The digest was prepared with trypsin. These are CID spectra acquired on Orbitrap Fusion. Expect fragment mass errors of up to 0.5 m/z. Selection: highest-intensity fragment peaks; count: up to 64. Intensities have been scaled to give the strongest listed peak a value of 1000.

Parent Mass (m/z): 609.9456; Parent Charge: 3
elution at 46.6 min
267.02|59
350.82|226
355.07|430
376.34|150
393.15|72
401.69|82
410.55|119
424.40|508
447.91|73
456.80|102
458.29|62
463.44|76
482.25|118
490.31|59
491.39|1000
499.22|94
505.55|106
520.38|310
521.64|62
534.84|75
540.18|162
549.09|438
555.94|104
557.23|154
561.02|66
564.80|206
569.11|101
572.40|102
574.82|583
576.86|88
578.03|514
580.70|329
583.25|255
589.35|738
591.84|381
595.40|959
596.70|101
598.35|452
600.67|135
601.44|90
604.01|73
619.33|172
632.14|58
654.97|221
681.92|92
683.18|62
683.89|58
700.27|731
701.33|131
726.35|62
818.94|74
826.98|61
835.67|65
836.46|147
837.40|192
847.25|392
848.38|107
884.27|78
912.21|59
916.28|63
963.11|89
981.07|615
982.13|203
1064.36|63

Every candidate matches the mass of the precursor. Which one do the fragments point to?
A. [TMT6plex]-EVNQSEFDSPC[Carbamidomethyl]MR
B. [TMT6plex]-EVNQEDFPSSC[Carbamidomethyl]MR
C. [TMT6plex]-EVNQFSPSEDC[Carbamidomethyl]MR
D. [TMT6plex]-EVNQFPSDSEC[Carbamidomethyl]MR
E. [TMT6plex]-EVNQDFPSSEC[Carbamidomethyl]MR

D fits best. b and y ions matched: 8 for A, 5 for B, 8 for C, 10 for D and 6 for E.

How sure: 99%
Marked peaks: {"595.40": "y4", "884.27": "y7", "981.07": "y8", "491.39": "y8++", "458.29": "b2", "572.40": "b3", "700.27": "b4", "847.25": "b5", "482.25": "y8-H2O++", "726.35": "y12-H2O++", "683.18": "b4-NH3", "564.80": "y9++ or b8-H2O++", "681.92": "b10++ or y5", "604.01": "prec-H2O+++", "701.33": "b4 M+1", "848.38": "b5 M+1", "982.13": "y8 M+1"}